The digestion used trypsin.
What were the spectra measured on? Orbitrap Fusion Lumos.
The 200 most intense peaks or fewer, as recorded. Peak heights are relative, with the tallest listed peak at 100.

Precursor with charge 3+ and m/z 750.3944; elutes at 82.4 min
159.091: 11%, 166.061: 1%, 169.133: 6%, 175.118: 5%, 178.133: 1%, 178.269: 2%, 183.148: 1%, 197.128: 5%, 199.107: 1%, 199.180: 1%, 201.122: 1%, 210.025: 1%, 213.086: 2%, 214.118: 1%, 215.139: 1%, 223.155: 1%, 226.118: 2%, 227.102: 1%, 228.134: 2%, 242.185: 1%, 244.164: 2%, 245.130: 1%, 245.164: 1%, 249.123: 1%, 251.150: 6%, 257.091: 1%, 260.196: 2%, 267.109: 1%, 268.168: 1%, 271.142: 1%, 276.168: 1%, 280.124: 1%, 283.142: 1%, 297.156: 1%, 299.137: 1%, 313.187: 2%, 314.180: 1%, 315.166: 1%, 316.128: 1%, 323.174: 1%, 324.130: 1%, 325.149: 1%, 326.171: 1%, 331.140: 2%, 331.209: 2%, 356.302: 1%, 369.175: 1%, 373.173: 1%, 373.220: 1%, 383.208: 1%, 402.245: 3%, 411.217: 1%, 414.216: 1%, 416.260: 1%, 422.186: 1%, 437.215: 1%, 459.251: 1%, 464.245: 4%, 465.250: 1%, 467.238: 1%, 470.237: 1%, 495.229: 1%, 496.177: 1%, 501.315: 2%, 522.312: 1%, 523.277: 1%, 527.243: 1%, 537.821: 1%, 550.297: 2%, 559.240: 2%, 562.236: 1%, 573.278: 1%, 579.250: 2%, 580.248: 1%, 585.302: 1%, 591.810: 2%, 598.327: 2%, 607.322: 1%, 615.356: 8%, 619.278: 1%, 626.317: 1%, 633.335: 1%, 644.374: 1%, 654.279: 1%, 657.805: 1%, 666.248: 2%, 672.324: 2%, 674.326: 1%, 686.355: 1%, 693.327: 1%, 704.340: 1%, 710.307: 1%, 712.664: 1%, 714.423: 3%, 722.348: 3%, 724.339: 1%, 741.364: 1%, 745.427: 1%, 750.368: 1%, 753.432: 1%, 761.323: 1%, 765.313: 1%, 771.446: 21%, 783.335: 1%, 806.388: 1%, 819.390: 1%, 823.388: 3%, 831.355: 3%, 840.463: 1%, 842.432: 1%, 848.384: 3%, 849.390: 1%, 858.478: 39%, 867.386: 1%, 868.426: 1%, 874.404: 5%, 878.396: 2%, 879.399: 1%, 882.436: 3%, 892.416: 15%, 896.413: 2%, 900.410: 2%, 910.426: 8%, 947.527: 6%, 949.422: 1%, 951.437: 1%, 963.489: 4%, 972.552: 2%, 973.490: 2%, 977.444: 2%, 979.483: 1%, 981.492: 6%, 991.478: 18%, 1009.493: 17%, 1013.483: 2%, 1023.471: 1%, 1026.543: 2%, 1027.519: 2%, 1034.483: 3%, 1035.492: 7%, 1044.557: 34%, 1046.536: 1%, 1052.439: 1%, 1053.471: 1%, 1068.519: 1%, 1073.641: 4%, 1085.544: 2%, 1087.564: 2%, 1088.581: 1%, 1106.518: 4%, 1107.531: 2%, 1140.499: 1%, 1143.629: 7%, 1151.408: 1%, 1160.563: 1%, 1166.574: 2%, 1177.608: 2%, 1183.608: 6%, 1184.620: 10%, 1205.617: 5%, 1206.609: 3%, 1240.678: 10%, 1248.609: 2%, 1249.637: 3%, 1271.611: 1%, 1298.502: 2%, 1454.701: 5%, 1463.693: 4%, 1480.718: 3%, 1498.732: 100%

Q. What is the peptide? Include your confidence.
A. IIGEHGDTSVPVWSGVNVAGVR
Conf.: 0.99

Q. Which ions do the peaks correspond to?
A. y(1) (175.118); y(3) (331.209); y(4) (402.245); y(5) (501.315); y(6) (615.356); y(7) (714.423); y(8) (771.446); y(9) (858.478); y(10) (1044.557); y(11) (1143.629); y(12) (1240.678); b(5) (550.297); b(6) (607.322); b(7) (722.348); b(8) (823.388); b(9) (910.426); b(10) (1009.493); b(12) (1205.617); y(3)-17 (314.180); y(6)-17 (598.327); y(9)-18 (840.463); y(10)-18 (1026.543); b(7)-18 (704.340); b(9)-18 (892.416); b(10)-18 (991.478); b(20)-18^2 (979.483); a(2) (199.180); a(9) (882.436); a(10) (981.492); internal-VP-28 (169.133); internal-VP (197.128); internal-VN (214.118); internal-VAG (228.134); internal-EH (267.109); internal-GVN (271.142); internal-VNV (313.187); internal-GEH (324.130); internal-WSG (331.140); internal-PVW (383.208); internal-IGEH (437.215); internal-PVWS (470.237); imm. W (159.091); b(12) iso1 (1206.609)

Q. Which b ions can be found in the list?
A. b5, b6, b7, b8, b9, b10 and b12.

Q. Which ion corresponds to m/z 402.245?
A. m/z 402.245, ion y(4), the last 4 residues (AGVR), charge 1+.

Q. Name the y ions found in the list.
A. y1, y3, y4, y5, y6, y7, y8, y9, y10, y11 and y12.

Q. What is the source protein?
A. L-lactate dehydrogenase (g.36672, A0A1B6GJH6, Cuerna arida), residues 208 to 229; number of other genes with the same peptide: 2.